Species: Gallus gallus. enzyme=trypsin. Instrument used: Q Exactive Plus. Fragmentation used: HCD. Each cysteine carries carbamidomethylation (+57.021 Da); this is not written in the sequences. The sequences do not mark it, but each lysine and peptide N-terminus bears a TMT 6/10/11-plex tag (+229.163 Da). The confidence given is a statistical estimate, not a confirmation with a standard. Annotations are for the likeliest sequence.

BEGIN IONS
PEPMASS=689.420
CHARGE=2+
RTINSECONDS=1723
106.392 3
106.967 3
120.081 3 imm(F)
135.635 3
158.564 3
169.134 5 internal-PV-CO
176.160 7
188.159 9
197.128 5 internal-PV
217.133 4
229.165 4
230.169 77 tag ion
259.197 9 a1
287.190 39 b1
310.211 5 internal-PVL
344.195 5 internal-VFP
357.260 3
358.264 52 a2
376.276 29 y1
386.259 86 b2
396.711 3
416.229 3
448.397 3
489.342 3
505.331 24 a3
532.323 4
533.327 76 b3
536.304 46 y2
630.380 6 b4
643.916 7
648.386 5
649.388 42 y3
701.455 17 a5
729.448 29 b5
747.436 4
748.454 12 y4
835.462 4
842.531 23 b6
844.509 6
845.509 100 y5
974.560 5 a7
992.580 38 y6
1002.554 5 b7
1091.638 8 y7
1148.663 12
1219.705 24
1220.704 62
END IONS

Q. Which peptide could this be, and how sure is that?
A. GVFPVLCK, almost certain

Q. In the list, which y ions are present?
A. y1, y2, y3, y4, y5, y6 and y7.

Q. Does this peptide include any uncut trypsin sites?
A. None were missed.

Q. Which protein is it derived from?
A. Pyruvate kinase PKM (PKM, P00548), residues 467 to 474 (shared; other genes: 1).